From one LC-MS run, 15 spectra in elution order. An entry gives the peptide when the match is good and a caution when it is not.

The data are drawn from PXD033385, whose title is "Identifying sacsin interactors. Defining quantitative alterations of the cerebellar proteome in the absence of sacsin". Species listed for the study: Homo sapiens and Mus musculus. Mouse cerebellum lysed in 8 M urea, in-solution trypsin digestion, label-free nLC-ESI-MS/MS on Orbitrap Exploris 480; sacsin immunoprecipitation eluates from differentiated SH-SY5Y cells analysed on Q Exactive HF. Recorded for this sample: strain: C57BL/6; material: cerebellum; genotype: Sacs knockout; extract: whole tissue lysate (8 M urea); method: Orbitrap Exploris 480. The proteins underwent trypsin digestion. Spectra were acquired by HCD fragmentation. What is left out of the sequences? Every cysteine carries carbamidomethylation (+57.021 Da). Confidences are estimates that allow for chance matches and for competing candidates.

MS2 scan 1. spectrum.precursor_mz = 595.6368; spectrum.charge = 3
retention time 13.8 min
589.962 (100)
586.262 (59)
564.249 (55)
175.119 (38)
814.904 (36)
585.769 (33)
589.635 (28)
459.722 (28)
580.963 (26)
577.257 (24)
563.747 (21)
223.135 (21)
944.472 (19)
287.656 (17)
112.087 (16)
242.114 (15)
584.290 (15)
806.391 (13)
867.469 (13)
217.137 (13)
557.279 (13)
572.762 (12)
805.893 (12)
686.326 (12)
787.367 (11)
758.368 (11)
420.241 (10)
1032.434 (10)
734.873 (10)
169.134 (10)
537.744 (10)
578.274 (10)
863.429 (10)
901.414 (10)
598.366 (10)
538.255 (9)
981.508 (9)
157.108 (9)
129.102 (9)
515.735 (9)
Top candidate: RLQSIGT[Dehydrated]ENTEENRR
Conf.: about even, 60%
Runners-up: RLQSIGTE[Dehydrated]NTEENRR (less likely, 25%); something else (less likely, 15%)
Assignments, assuming the first:
589.962 (100) prec-NH3^3
586.262 (59) unknown
564.249 (55) unknown
175.119 (38) y1
814.904 (36) y14^2
585.769 (33) unknown
589.635 (28) prec-H2O^3
459.722 (28) y7^2
580.963 (26) unknown
577.257 (24) unknown
563.747 (21) unknown
223.135 (21) y3^2
944.472 (19) unknown
287.656 (17) y4^2
112.087 (16) imm R-NH3
242.114 (15) unknown
584.290 (15) unknown
806.391 (13) y14-NH3^2
867.469 (13) b8
217.137 (13) unknown
557.279 (13) y4-NH3
572.762 (12) unknown
805.893 (12) b14^2
686.326 (12) y5-NH3
787.367 (11) y6-NH3
758.368 (11) y13^2
420.241 (10) unknown
1032.434 (10) unknown
734.873 (10) unknown
169.134 (10) unknown
537.744 (10) unknown
578.274 (10) unknown
863.429 (10) unknown
901.414 (10) y7-NH3
598.366 (10) b5
538.255 (9) unknown
981.508 (9) b9
157.108 (9) y1-H2O
129.102 (9) unknown
515.735 (9) y8-NH3^2

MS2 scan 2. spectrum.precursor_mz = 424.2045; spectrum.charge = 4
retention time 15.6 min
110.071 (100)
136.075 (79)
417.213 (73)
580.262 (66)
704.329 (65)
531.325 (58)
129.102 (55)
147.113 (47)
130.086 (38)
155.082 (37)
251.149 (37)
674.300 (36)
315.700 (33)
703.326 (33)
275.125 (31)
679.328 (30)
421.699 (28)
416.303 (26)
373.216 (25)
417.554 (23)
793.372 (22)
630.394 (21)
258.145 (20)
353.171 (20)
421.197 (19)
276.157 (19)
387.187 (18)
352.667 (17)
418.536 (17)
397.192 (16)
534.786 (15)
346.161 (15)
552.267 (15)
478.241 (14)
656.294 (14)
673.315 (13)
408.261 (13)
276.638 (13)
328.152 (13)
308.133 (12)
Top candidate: HHAAYVNNLN[Ammonia-loss]ATEEK
Conf.: more likely than not, 65%
Runners-up: HHAAYVNN[Ammonia-loss]LNATEEK (less likely, 5%); something else (less likely, 30%)
Assignments, assuming the first:
110.071 (100) imm H
136.075 (79) imm Y
417.213 (73) unknown
580.262 (66) b5
704.329 (65) unknown
531.325 (58) unknown
129.102 (55) y1-H2O
147.113 (47) y1
130.086 (38) y1-NH3
155.082 (37) unknown
251.149 (37) unknown
674.300 (36) y6
315.700 (33) unknown
703.326 (33) unknown
275.125 (31) b2
679.328 (30) b6
421.699 (28) unknown
416.303 (26) unknown
373.216 (25) unknown
417.554 (23) unknown
793.372 (22) b7
630.394 (21) unknown
258.145 (20) y2-H2O
353.171 (20) unknown
421.197 (19) unknown
276.157 (19) y2
387.187 (18) y3-H2O
352.667 (17) unknown
418.536 (17) unknown
397.192 (16) b7^2
534.786 (15) unknown
346.161 (15) b3
552.267 (15) a5
478.241 (14) unknown
656.294 (14) y6-H2O
673.315 (13) unknown
408.261 (13) unknown
276.638 (13) unknown
328.152 (13) b3-H2O
308.133 (12) unknown

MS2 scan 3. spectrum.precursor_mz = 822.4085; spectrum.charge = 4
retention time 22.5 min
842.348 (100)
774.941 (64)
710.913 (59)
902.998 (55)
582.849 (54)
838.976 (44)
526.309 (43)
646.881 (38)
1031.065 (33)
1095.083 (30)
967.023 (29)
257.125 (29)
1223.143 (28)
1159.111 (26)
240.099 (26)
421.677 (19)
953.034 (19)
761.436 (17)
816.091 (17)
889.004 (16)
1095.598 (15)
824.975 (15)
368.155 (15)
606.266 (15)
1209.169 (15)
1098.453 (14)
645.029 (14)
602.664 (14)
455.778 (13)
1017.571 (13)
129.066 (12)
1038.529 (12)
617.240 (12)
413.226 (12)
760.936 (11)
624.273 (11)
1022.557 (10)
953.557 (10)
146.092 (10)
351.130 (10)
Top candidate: RRQQQQLLIQQQQQQQQQQPQQN[Deamidated]HMS
Conf.: more likely than not, 65%
Runners-up: RRQQQQLLIQQQQQQQQQQPQQ[Deamidated]NHMS (less likely, 25%)
Assignments, assuming the first:
842.348 (100) y7
774.941 (64) b12^2
710.913 (59) b11^2
902.998 (55) b14^2
582.849 (54) b9^2
838.976 (44) b13^2
526.309 (43) b8^2
646.881 (38) b10^2
1031.065 (33) b16^2
1095.083 (30) b17^2
967.023 (29) b15^2
257.125 (29) int QQ
1223.143 (28) b19^2
1159.111 (26) b18^2
240.099 (26) unknown
421.677 (19) y7^2
953.034 (19) unknown
761.436 (17) unknown
816.091 (17) unknown
889.004 (16) unknown
1095.598 (15) unknown
824.975 (15) unknown
368.155 (15) unknown
606.266 (15) int PQQN[Deamidated]H
1209.169 (15) unknown
1098.453 (14) y9
645.029 (14) b15^3
602.664 (14) unknown
455.778 (13) unknown
1017.571 (13) unknown
129.066 (12) unknown
1038.529 (12) unknown
617.240 (12) y5
413.226 (12) b6^2
760.936 (11) unknown
624.273 (11) unknown
1022.557 (10) b16-NH3^2
953.557 (10) unknown
146.092 (10) unknown
351.130 (10) unknown

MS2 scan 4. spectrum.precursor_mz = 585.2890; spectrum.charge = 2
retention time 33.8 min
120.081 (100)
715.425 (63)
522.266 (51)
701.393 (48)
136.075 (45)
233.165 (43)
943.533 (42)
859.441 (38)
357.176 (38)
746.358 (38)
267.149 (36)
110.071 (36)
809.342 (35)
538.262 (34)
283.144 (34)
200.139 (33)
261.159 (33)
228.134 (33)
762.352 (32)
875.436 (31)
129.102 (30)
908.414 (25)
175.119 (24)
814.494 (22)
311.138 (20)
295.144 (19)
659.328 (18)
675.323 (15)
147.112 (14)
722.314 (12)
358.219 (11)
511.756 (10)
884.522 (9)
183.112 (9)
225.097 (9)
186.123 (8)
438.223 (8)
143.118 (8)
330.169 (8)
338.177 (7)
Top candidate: FFLSH[Oxidation]PSYR
Conf.: about even, 45%
Runners-up: FFLSHP[Oxidation]SYR (less likely, 10%); something else (about even, 45%)
Assignments, assuming the first:
120.081 (100) imm F
715.425 (63) unknown
522.266 (51) y4
701.393 (48) unknown
136.075 (45) imm Y
233.165 (43) unknown
943.533 (42) unknown
859.441 (38) unknown
357.176 (38) unknown
746.358 (38) unknown
267.149 (36) a2
110.071 (36) imm H
809.342 (35) unknown
538.262 (34) unknown
283.144 (34) unknown
200.139 (33) unknown
261.159 (33) unknown
228.134 (33) unknown
762.352 (32) y6
875.436 (31) y7
129.102 (30) unknown
908.414 (25) unknown
175.119 (24) y1
814.494 (22) unknown
311.138 (20) unknown
295.144 (19) b2
659.328 (18) unknown
675.323 (15) y5
147.112 (14) unknown
722.314 (12) unknown
358.219 (11) unknown
511.756 (10) y8^2
884.522 (9) unknown
183.112 (9) unknown
225.097 (9) unknown
186.123 (8) unknown
438.223 (8) y7^2
143.118 (8) unknown
330.169 (8) unknown
338.177 (7) unknown

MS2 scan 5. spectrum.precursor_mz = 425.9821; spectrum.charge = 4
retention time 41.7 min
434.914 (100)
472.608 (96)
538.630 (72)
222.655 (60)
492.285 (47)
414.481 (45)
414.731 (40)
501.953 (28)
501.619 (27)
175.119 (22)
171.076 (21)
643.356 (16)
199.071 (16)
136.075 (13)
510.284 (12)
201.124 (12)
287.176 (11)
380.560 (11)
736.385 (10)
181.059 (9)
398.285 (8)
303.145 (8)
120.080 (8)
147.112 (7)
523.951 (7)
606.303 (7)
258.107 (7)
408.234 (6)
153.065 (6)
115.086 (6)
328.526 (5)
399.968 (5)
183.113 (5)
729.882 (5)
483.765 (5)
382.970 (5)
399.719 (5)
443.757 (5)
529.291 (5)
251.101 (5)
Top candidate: DT[Dehydrated]SLYRPALEELRR
Conf.: about even, 60%
Runners-up: D[Dehydrated]TSLYRPALEELRR (less likely, 25%); something else (less likely, 15%)
Assignments, assuming the first:
434.914 (100) y10^3
472.608 (96) y11^3
538.630 (72) unknown
222.655 (60) y3^2
492.285 (47) y8^2
414.481 (45) unknown
414.731 (40) unknown
501.953 (28) y12^3 iso1
501.619 (27) y12^3
175.119 (22) y1
171.076 (21) a2
643.356 (16) y10-NH3^2
199.071 (16) b2
136.075 (13) imm Y
510.284 (12) unknown
201.124 (12) int SL
287.176 (11) y4^2
380.560 (11) y9^3
736.385 (10) unknown
181.059 (9) b2-H2O
398.285 (8) unknown
303.145 (8) unknown
120.080 (8) unknown
147.112 (7) unknown
523.951 (7) unknown
606.303 (7) unknown
258.107 (7) a3
408.234 (6) unknown
153.065 (6) unknown
115.086 (6) unknown
328.526 (5) y8^3
399.968 (5) unknown
183.113 (5) int SL-H2O
729.882 (5) unknown
483.765 (5) unknown
382.970 (5) unknown
399.719 (5) unknown
443.757 (5) y7^2
529.291 (5) unknown
251.101 (5) unknown

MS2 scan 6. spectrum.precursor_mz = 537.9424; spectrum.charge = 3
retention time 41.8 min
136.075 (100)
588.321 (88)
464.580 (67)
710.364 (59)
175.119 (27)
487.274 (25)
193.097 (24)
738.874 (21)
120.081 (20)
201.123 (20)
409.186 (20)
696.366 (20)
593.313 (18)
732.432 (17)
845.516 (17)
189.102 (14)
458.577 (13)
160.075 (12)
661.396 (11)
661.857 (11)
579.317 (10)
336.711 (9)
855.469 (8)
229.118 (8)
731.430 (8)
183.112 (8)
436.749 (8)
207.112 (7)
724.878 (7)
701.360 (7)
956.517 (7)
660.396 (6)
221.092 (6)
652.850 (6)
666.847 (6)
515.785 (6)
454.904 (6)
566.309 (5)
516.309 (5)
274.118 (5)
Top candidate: no peptide assigned

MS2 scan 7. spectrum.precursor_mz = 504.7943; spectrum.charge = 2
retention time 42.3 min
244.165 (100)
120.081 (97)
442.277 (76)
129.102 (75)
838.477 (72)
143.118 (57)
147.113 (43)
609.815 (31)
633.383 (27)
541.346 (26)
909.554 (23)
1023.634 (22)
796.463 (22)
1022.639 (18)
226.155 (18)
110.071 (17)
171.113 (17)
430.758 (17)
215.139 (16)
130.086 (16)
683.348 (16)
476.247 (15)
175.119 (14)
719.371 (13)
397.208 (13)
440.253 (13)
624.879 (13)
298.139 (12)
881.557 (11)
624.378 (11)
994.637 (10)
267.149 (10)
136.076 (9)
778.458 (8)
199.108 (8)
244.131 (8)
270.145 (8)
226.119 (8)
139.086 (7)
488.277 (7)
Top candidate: AVDS[Dehydrated]LVPIGR
Conf.: less likely, 20%
Runners-up: AVD[Dehydrated]SLVPIGR (less likely, 15%); something else (more likely than not, 65%)
Assignments, assuming the first:
244.165 (100) unknown
120.081 (97) unknown
442.277 (76) y4
129.102 (75) unknown
838.477 (72) y8
143.118 (57) a2
147.113 (43) unknown
609.815 (31) unknown
633.383 (27) unknown
541.346 (26) y5
909.554 (23) unknown
1023.634 (22) unknown
796.463 (22) unknown
1022.639 (18) unknown
226.155 (18) unknown
110.071 (17) unknown
171.113 (17) b2
430.758 (17) unknown
215.139 (16) unknown
130.086 (16) unknown
683.348 (16) unknown
476.247 (15) unknown
175.119 (14) y1
719.371 (13) unknown
397.208 (13) int VDS[Dehydrated]L
440.253 (13) unknown
624.879 (13) unknown
298.139 (12) int DS[Dehydrated]L
881.557 (11) unknown
624.378 (11) unknown
994.637 (10) unknown
267.149 (10) unknown
136.076 (9) unknown
778.458 (8) unknown
199.108 (8) unknown
244.131 (8) unknown
270.145 (8) unknown
226.119 (8) unknown
139.086 (7) unknown
488.277 (7) unknown

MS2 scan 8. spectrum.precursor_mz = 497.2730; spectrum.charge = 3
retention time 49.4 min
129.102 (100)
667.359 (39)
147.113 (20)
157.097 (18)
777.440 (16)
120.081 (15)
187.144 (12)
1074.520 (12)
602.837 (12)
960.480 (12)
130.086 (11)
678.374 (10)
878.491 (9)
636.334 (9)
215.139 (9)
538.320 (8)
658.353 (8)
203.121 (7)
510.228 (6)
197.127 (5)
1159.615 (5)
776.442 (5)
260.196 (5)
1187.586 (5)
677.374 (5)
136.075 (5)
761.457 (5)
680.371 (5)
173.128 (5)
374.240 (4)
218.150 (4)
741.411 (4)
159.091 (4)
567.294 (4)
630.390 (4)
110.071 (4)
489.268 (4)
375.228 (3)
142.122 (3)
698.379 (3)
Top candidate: GVEEGRLIFDNLK
Conf.: almost certain, 99%
Runners-up: none close
Molecular formula: C66H108N18O21
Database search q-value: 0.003
Termini: one end was not made by the enzyme
Order not fixed by the main ion series: G1-V2, G5-I8
Assignments:
129.102 (100) a2
667.359 (39) y11^2
147.113 (20) y1
157.097 (18) b2
777.440 (16) unknown
120.081 (15) imm F
187.144 (12) unknown
1074.520 (12) unknown
602.837 (12) y10^2
960.480 (12) unknown
130.086 (11) y1-NH3
678.374 (10) unknown
878.491 (9) unknown
636.334 (9) y5
215.139 (9) unknown
538.320 (8) y9^2
658.353 (8) y11-H2O^2
203.121 (7) unknown
510.228 (6) unknown
197.127 (5) unknown
1159.615 (5) unknown
776.442 (5) unknown
260.196 (5) y2
1187.586 (5) unknown
677.374 (5) unknown
136.075 (5) unknown
761.457 (5) unknown
680.371 (5) unknown
173.128 (5) unknown
374.240 (4) y3
218.150 (4) unknown
741.411 (4) unknown
159.091 (4) unknown
567.294 (4) unknown
630.390 (4) unknown
110.071 (4) unknown
489.268 (4) y4
375.228 (3) unknown
142.122 (3) unknown
698.379 (3) unknown

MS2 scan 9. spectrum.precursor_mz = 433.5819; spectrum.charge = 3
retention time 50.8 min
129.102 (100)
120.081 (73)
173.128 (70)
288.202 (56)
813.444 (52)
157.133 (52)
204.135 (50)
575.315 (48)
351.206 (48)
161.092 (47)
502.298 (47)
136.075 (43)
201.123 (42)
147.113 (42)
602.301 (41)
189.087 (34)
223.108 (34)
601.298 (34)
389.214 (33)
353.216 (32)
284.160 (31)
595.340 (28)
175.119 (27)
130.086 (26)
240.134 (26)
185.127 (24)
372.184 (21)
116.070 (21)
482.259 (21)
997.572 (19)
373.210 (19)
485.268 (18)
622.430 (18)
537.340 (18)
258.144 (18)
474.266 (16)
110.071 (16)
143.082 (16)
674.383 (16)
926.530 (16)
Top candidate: TSIAIDT[Dehydrated]IINQK
Conf.: about even, 55%
Runners-up: TSIAID[Dehydrated]TIINQK (less likely, 30%)
Assignments, assuming the first:
129.102 (100) y1-H2O
120.081 (73) unknown
173.128 (70) unknown
288.202 (56) unknown
813.444 (52) y7
157.133 (52) unknown
204.135 (50) unknown
575.315 (48) unknown
351.206 (48) unknown
161.092 (47) a2
502.298 (47) y4
136.075 (43) unknown
201.123 (42) unknown
147.113 (42) y1
602.301 (41) unknown
189.087 (34) b2
223.108 (34) unknown
601.298 (34) unknown
389.214 (33) y3
353.216 (32) unknown
284.160 (31) b3-H2O
595.340 (28) unknown
175.119 (27) unknown
130.086 (26) y1-NH3
240.134 (26) unknown
185.127 (24) unknown
372.184 (21) y3-NH3
116.070 (21) unknown
482.259 (21) unknown
997.572 (19) y9
373.210 (19) b4
485.268 (18) y4-NH3
622.430 (18) unknown
537.340 (18) unknown
258.144 (18) y2-NH3
474.266 (16) unknown
110.071 (16) unknown
143.082 (16) unknown
674.383 (16) unknown
926.530 (16) y8

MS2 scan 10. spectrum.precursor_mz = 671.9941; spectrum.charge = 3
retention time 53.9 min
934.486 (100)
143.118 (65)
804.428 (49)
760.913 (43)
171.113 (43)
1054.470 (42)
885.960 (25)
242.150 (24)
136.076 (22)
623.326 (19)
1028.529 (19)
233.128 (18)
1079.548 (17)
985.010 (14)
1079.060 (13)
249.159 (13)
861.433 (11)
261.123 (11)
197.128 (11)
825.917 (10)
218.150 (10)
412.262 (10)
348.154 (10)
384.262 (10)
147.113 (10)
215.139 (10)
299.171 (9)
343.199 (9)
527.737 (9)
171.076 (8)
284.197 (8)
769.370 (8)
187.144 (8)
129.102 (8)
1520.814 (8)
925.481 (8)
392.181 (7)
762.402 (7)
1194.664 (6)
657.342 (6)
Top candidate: IYDVGELAVPHNDEWTR
Conf.: about even, 50%
Runners-up: something else (about even, 50%)
Assignments:
934.486 (100) unknown
143.118 (65) unknown
804.428 (49) unknown
760.913 (43) unknown
171.113 (43) unknown
1054.470 (42) y8
885.960 (25) unknown
242.150 (24) unknown
136.076 (22) imm Y
623.326 (19) unknown
1028.529 (19) unknown
233.128 (18) unknown
1079.548 (17) unknown
985.010 (14) unknown
1079.060 (13) unknown
249.159 (13) a2
861.433 (11) b8
261.123 (11) unknown
197.128 (11) unknown
825.917 (10) unknown
218.150 (10) unknown
412.262 (10) unknown
348.154 (10) unknown
384.262 (10) unknown
147.113 (10) unknown
215.139 (10) unknown
299.171 (9) unknown
343.199 (9) unknown
527.737 (9) y8^2
171.076 (8) unknown
284.197 (8) unknown
769.370 (8) unknown
187.144 (8) unknown
129.102 (8) unknown
1520.814 (8) unknown
925.481 (8) unknown
392.181 (7) b3
762.402 (7) unknown
1194.664 (6) unknown
657.342 (6) unknown

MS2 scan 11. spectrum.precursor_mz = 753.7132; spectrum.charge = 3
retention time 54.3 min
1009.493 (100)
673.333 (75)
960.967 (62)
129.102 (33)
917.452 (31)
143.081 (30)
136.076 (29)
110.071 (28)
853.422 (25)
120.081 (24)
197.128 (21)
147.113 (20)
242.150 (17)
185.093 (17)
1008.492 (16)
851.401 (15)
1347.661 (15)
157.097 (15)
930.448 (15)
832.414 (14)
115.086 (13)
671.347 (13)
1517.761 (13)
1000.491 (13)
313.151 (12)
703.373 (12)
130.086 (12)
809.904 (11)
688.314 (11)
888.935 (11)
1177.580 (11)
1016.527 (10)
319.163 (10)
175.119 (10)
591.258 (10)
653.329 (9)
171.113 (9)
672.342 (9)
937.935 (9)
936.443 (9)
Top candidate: AAVPSGASTGIYEALELRDND[Dehydrated]K
Conf.: less likely, 20%
Runners-up: AAVPSGASTGIYEALELRD[Dehydrated]NDK (less likely, 20%); AAVPSGASTGIYE[Dehydrated]ALELRDNDK (less likely, 20%); AAVPSGASTGIYEALE[Dehydrated]LRDNDK (less likely, 20%); something else (less likely, 20%)
Assignments, assuming the first:
1009.493 (100) y19^2
673.333 (75) y19^3
960.967 (62) y18^2
129.102 (33) y1-H2O
917.452 (31) y17^2
143.081 (30) b2
136.076 (29) imm Y
110.071 (28) unknown
853.422 (25) y15^2
120.081 (24) unknown
197.128 (21) int VP
147.113 (20) y1
242.150 (17) b3
185.093 (17) int PS
1008.492 (16) b20^2
851.401 (15) unknown
1347.661 (15) y11
157.097 (15) int PS-CO
930.448 (15) unknown
832.414 (14) unknown
115.086 (13) a2
671.347 (13) unknown
1517.761 (13) b16
1000.491 (13) y19-H2O^2
313.151 (12) int PSGA
703.373 (12) unknown
130.086 (12) y1-NH3
809.904 (11) y14^2
688.314 (11) unknown
888.935 (11) y16^2
1177.580 (11) unknown
1016.527 (10) unknown
319.163 (10) unknown
175.119 (10) unknown
591.258 (10) unknown
653.329 (9) unknown
171.113 (9) int AV
672.342 (9) unknown
937.935 (9) unknown
936.443 (9) unknown

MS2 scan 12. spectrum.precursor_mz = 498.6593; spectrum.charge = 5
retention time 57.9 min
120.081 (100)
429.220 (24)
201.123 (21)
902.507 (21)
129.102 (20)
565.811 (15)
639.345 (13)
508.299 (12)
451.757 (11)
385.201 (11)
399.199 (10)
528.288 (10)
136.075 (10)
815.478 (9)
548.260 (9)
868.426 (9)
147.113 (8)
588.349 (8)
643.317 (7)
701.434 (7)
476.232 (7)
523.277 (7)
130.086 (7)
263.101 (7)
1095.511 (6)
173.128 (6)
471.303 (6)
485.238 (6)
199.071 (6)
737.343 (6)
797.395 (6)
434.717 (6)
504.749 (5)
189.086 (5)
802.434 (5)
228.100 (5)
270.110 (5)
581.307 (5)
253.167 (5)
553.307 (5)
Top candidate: RGTGGVDT[Dehydrated]AATGSVFDISNLDRLGK
Conf.: highly likely, 85%
Runners-up: something else (less likely, 15%)
Molecular formula: C105H173N33O37
Order not fixed by the main ion series: R1-G5, T8-A9, G12-V14, D21-G24
Assignments:
120.081 (100) imm F
429.220 (24) b5
201.123 (21) int IS
902.507 (21) y8
129.102 (20) y1-H2O
565.811 (15) y10^2
639.345 (13) y11^2
508.299 (12) y9^2
451.757 (11) y8^2
385.201 (11) unknown
399.199 (10) b9^2
528.288 (10) b6
136.075 (10) unknown
815.478 (9) y7
548.260 (9) b13-H2O^2
868.426 (9) b10
147.113 (8) y1
588.349 (8) y5
643.317 (7) b7
701.434 (7) y6
476.232 (7) b11-H2O^2
523.277 (7) unknown
130.086 (7) y1-NH3
263.101 (7) int FD
1095.511 (6) b13-H2O
173.128 (6) int IS-CO
471.303 (6) unknown
485.238 (6) b11^2
199.071 (6) int DT[Dehydrated]
737.343 (6) unknown
797.395 (6) b9
434.717 (6) b10^2
504.749 (5) b12-H2O^2
189.086 (5) unknown
802.434 (5) y15-H2O^2
228.100 (5) unknown
270.110 (5) int DT[Dehydrated]A
581.307 (5) unknown
253.167 (5) unknown
553.307 (5) unknown

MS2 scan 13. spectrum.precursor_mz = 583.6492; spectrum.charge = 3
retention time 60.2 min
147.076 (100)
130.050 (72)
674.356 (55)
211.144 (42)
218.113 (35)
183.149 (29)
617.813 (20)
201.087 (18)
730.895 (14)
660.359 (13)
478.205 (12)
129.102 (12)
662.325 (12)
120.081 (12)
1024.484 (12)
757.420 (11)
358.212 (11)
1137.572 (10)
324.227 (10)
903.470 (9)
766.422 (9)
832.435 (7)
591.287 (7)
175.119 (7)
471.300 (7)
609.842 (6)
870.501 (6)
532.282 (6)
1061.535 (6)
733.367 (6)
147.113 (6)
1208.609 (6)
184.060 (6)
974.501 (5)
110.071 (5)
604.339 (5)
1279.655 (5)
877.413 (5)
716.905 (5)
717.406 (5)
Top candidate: IPIFSAAGLPHNEIAAQ
Conf.: almost certain, 99%
Runners-up: none close
Molecular formula: C80H125N21O23
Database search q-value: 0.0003
Termini: one end was not made by the enzyme
Order not fixed by the main ion series: I1-P2, S5-G8, P10-N12
Assignments:
147.076 (100) y1
130.050 (72) y1-NH3
674.356 (55) b13^2
211.144 (42) b2
218.113 (35) y2
183.149 (29) a2
617.813 (20) unknown
201.087 (18) y2-NH3
730.895 (14) b14^2
660.359 (13) unknown
478.205 (12) int PHNE
129.102 (12) unknown
662.325 (12) int PHNEIA
120.081 (12) imm F
1024.484 (12) unknown
757.420 (11) b8
358.212 (11) int PIF
1137.572 (10) unknown
324.227 (10) b3
903.470 (9) unknown
766.422 (9) b15^2
832.435 (7) unknown
591.287 (7) int PHNEI
175.119 (7) unknown
471.300 (7) b4
609.842 (6) b12^2
870.501 (6) b9
532.282 (6) unknown
1061.535 (6) unknown
733.367 (6) unknown
147.113 (6) unknown
1208.609 (6) unknown
184.060 (6) unknown
974.501 (5) y9-H2O
110.071 (5) imm H
604.339 (5) unknown
1279.655 (5) unknown
877.413 (5) unknown
716.905 (5) unknown
717.406 (5) unknown

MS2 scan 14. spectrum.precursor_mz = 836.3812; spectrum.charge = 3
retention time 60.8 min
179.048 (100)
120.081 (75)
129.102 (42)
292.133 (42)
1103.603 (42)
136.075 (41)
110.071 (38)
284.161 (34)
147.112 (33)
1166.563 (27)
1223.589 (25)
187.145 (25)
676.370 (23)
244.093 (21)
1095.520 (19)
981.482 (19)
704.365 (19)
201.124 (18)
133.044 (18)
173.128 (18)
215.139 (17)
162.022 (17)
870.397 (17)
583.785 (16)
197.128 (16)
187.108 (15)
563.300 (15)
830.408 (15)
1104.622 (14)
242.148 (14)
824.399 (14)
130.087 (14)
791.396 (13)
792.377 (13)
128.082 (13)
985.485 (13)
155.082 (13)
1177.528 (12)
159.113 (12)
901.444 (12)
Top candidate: HTGPGILSM[Oxidation]ANAGPNTNGSQFFIC
Conf.: highly likely, 90%
Runners-up: none close
Molecular formula: C107H163N31O35S2
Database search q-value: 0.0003
Termini: one end was not made by the enzyme
Order not fixed by the main ion series: H1-A10, P14-F22
Assignments:
179.048 (100) y1
120.081 (75) imm F
129.102 (42) unknown
292.133 (42) y2
1103.603 (42) unknown
136.075 (41) unknown
110.071 (38) imm H
284.161 (34) unknown
147.112 (33) unknown
1166.563 (27) b12
1223.589 (25) b13
187.145 (25) unknown
676.370 (23) unknown
244.093 (21) unknown
1095.520 (19) b11
981.482 (19) b10
704.365 (19) unknown
201.124 (18) int LS
133.044 (18) imm C(cam)
173.128 (18) int LS-CO
215.139 (17) unknown
162.022 (17) unknown
870.397 (17) unknown
583.785 (16) b12^2
197.128 (16) unknown
187.108 (15) unknown
563.300 (15) unknown
830.408 (15) unknown
1104.622 (14) unknown
242.148 (14) unknown
824.399 (14) unknown
130.087 (14) unknown
791.396 (13) unknown
792.377 (13) unknown
128.082 (13) unknown
985.485 (13) unknown
155.082 (13) int GP
1177.528 (12) unknown
159.113 (12) unknown
901.444 (12) unknown

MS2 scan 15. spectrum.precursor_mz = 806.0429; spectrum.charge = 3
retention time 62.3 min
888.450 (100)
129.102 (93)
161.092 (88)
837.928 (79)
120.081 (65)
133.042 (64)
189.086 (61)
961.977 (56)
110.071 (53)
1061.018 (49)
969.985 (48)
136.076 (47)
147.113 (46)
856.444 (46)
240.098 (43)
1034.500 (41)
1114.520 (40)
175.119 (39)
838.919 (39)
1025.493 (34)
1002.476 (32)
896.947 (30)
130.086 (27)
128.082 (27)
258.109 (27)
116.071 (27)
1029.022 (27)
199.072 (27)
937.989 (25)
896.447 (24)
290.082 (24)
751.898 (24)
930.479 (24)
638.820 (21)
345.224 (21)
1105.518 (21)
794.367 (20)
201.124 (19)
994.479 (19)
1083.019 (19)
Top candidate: unassigned